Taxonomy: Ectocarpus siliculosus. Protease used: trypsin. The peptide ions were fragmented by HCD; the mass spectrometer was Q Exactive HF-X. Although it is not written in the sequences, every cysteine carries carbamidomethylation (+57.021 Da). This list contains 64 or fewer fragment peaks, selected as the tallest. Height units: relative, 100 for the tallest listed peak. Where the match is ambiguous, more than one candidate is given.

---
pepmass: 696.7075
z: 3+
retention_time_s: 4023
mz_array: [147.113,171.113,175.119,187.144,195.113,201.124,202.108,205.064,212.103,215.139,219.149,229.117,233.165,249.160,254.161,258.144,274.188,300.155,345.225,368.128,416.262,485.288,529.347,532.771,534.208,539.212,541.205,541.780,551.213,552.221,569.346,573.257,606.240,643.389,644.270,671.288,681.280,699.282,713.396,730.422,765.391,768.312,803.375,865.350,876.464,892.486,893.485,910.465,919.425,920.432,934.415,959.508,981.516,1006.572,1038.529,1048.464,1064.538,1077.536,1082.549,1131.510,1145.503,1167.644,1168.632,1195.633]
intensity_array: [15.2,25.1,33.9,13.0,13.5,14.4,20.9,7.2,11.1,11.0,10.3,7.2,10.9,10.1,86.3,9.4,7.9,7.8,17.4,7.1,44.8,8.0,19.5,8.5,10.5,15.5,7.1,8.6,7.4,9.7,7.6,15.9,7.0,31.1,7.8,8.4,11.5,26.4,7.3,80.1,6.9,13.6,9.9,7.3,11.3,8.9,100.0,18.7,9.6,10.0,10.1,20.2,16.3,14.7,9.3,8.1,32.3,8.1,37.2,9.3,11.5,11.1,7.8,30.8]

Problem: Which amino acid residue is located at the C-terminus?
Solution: Arginine, R.

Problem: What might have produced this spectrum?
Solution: AVEIRPEDATLYSNLAAVR
Confidence: 99%

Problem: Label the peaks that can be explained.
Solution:
| m/z | ion |
|---|---|
| 893.485 | y8 |
| 254.161 | internal RP |
| 730.422 | y7 |
| 416.262 | y4 |
| 1082.549 | b10 |
| 175.119 | y1 |
| 1064.538 | b10-H2O |
| 643.389 | y6 |
| 1195.633 | b11 |
| 171.113 | b2 |
| 959.508 | y17++ |
| 529.347 | y5 |
| 910.465 | b8 |
| 345.225 | y3 |
| 1006.572 | y9 |
| 201.124 | internal VE-CO |
| 187.144 | internal TL-CO |
| 876.464 | y8-NH3 |
| 1167.644 | a11 |
| 215.139 | internal TL |
| 541.780 | b10++ |
| 532.771 | b10-H2O++ |
| 274.188 | y2 |
| 300.155 | b3 |
| 569.346 | b5 |
| 713.396 | y7-NH3 |
| 229.117 | internal VE |

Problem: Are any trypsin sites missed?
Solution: None were missed.

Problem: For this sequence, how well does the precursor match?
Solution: m/z (calc) = 696.7076; error = -0.2 ppm.